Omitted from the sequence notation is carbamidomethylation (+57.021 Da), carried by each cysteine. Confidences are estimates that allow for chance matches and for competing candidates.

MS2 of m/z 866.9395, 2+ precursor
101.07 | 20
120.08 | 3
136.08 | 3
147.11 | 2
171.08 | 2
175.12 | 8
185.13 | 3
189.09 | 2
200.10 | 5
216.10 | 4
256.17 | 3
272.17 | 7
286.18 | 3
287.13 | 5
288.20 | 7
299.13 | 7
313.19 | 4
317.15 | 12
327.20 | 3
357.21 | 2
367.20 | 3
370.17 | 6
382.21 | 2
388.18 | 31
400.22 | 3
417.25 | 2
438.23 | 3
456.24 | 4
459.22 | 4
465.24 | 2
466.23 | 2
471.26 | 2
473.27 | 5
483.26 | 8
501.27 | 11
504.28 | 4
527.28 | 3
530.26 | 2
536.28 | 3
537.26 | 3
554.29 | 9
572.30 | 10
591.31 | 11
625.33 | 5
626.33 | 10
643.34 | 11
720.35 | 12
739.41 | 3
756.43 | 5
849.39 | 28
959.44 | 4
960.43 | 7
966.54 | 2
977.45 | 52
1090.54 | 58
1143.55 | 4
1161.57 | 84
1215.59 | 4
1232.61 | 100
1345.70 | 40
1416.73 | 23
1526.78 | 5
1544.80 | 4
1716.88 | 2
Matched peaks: 175.12 y1 +R, 288.20 y2 +L, 417.25 y3 +E, 504.28 y4 +S, 591.31 y5 +S, 720.35 y6 +E, 849.39 y7 +E, 977.45 y8 +Q, 1090.54 y9 +L, 1161.57 y10 +A, 1232.61 y11 +A, 1345.70 y12 +L, 1416.73 y13 +A, 1544.80 y14 +Q, 189.09 b2 +TS, 317.15 b3 +Q, 388.18 b4 +A, 501.27 b5 +L, 572.30 b6 +A, 643.34 b7 +A, 756.43 b8 +L, 400.22 y3-NH3, 959.44 y8-H2O, 960.43 y8-NH3, 537.26 y9-NH3²⁺, 1215.59 y11-NH3, 1526.78 y14-H2O, 171.08 b2-H2O, 299.13 b3-H2O, 370.17 b4-H2O, 483.26 b5-H2O, 554.29 b6-H2O, 625.33 b7-H2O, 473.27 a5, 185.13 AL internal, 200.10 QA internal, 216.10 SQ internal, 256.17 ALA internal, 287.13 SQA internal, 313.19 QAL internal, 327.20 ALAA internal, 101.07 imm Q
Best match: TSQALAALQEESSELR, 99%
Chemical formula: C71H121N21O29
Error: +0.3 ppm
Share of listed intensity explained: 90%
Backbone bonds with an ion: 14 of 15
Residues whose order the peaks leave open: T1-S2

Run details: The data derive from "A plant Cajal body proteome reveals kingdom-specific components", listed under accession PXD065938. The sample analysed here came from Nicotiana benthamiana. Sample conditions: material: leaf nuclear fractions and isolated Cajal bodies; extract: fluorescence-activated sorted nuclei and particles, crosslink reversed; method: label-free, Orbitrap Exploris 480, top20 HCD; pooled peak list. Enzymatic digestion was performed using trypsin. These are deconvoluted peaks, so an ion of higher charge, the precursor included, can appear at its 1+ m/z.